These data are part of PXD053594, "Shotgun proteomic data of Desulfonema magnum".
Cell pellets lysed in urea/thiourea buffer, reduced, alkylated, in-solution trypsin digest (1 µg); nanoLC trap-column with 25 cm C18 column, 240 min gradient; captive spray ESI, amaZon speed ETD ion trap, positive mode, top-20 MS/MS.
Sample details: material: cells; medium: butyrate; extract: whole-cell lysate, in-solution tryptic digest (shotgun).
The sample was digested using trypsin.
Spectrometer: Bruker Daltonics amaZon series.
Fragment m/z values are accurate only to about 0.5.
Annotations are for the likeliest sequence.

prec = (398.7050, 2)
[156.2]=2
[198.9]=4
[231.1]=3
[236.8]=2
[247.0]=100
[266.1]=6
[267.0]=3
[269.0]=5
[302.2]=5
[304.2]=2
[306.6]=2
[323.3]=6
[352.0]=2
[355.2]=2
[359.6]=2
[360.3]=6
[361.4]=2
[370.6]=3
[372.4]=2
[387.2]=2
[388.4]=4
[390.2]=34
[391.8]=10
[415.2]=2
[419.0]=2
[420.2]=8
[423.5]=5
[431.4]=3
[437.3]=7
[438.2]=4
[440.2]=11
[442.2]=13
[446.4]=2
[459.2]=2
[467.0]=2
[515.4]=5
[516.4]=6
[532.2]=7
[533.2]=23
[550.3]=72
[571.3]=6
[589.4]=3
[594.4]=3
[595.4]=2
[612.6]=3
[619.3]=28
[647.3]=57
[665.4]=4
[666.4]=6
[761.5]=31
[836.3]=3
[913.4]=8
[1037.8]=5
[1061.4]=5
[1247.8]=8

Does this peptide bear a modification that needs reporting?
None to report.

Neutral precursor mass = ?
(m/z − 1.00728) × 2 = 795.395 Da.

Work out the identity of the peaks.
y2 = 247.0, b2 = 266.1, b3 = 323.3, y3 = 360.3, b4-NH3 = 420.2, b4 = 437.3, b5-H2O = 532.2, b5-NH3 = 533.2, b5 = 550.3, a6 = 619.3, b6 = 647.3

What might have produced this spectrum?
KHGNIPM
Est. probability: 95%
Other possibilities: none close

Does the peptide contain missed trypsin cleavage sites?
The number of missed sites is 1: after K1.

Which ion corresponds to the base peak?
The peak at m/z 247.0 is y2: the last 2 residues (PM), charge 1+.

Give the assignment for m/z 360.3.
Peak m/z 360.3 -> y3: the last 3 residues (IPM), charge 1+.